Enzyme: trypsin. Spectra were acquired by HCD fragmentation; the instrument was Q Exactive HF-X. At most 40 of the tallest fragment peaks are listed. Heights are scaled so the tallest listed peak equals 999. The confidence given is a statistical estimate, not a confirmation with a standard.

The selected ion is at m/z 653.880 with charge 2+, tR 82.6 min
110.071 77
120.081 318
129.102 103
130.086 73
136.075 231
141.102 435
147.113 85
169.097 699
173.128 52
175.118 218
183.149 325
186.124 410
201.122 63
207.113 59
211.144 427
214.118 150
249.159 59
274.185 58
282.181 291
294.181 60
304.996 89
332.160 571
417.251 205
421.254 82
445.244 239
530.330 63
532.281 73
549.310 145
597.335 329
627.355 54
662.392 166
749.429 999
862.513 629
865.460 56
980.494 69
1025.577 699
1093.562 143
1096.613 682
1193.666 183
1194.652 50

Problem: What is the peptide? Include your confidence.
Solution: LPAYLSIQFVR
Assignment confidence: 99%

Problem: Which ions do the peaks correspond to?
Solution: 120.081 (Imm-F) | 136.075 (Imm-Y) | 141.102 (internal PA-CO) | 169.097 (internal PA) | 173.128 (internal LS-CO) | 175.118 (y1) | 183.149 (a2) | 201.122 (internal LS) | 211.144 (b2) | 274.185 (y2) | 282.181 (b3) | 332.160 (internal PAY) | 417.251 (a4) | 421.254 (y3) | 445.244 (b4) | 532.281 (y4-NH3) | 549.310 (y4) | 597.335 (y10(2+)) | 662.392 (y5) | 749.429 (y6) | 862.513 (y7) | 1025.577 (y8) | 1096.613 (y9) | 1193.666 (y10)